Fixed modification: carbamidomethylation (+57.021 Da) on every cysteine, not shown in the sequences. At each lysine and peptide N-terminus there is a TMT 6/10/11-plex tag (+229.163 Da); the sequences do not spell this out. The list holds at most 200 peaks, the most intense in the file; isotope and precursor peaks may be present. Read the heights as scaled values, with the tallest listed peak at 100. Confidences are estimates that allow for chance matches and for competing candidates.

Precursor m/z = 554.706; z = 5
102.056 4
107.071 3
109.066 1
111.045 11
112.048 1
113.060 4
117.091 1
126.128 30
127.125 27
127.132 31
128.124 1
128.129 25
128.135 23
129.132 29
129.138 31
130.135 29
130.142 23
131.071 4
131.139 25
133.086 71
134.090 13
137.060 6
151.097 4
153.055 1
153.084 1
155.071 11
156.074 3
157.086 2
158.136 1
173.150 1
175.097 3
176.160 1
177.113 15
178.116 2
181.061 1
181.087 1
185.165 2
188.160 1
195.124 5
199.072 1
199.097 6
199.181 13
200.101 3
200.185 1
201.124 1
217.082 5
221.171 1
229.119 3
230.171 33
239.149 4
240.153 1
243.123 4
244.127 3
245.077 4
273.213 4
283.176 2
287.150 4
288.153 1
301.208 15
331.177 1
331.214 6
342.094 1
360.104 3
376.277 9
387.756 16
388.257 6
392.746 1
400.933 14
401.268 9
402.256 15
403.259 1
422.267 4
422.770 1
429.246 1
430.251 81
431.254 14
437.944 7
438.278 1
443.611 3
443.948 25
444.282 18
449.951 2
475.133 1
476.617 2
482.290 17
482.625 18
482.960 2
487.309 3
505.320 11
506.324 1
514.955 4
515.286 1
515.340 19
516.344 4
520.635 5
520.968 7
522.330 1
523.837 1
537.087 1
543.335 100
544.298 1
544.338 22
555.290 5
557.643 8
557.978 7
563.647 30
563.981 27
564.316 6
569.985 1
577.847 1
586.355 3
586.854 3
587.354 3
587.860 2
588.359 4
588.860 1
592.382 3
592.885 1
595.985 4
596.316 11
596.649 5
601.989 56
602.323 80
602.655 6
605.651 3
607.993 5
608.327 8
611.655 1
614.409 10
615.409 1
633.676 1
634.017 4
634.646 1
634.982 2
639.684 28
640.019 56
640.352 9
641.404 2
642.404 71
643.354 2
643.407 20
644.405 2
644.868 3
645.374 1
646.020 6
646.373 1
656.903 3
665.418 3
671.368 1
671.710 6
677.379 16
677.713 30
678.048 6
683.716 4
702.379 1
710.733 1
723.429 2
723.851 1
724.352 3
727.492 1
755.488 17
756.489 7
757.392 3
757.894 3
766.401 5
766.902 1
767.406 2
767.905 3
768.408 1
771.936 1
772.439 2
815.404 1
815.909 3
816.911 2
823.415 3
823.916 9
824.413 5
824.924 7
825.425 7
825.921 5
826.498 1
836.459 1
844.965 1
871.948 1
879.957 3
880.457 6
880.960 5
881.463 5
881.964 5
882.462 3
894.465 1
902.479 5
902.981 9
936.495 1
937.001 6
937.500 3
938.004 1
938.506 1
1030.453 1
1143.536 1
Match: AELVLIDEDDEKS[+79.9663]LREK, 99%
PTMs: phosphorylation on S13 | Chemical formula: C109[13C]12H205N25[15N]3O42P | Bond coverage: 10 of 16 | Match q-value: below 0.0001 | From protein: Isoform 7 of PALM2-AKAP2 fusion protein (Pakap, O54931-7) | Order not fixed by the main ion series: D7-S13
Interpreted peaks:
376.277 → y1
505.320 → y2
331.214 → y3^2
387.756 → y4^2
634.646 → y11^3
301.208 → b1
430.251 → b2
543.335 → b3
642.404 → b4
755.488 → b5
487.309 → y2-H2O
643.407 → y3-H2O
422.267 → y5-H3PO4^2
665.418 → y7-H3PO4^2
844.965 → y10-H3PO4^2
902.479 → y11-H3PO4^2
273.213 → a1
402.256 → a2
515.340 → a3
614.409 → a4
727.492 → a5
342.094 → int(DED-H2O)
360.104 → int(DED)
475.133 → int(DEDD)
102.056 → Imm-E
230.171 → tag ion
126.128 → tag reporter
127.125 → tag reporter
127.132 → tag reporter
128.124 → tag reporter
128.129 → tag reporter
128.135 → tag reporter
129.132 → tag reporter
129.138 → tag reporter
130.135 → tag reporter
130.142 → tag reporter
131.139 → tag reporter
388.257 → y4^2 isotope
403.259 → a2 isotope
422.770 → y5-H3PO4^2 isotope
431.254 → b2 isotope
506.324 → y2 isotope
516.344 → a3 isotope
544.338 → b3 isotope
615.409 → a4 isotope
634.982 → y11^3 isotope
644.405 → y3-H2O isotope
756.489 → b5 isotope
902.981 → y11-H3PO4^2 isotope

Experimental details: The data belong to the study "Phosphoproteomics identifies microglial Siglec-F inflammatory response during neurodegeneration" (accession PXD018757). Sample: Mus musculus. Recorded for this sample: method: TMT labelled, phosphopeptide enrichment, LC-MS/MS. Digestion enzyme: trypsin. Peptide fragmentation: HCD.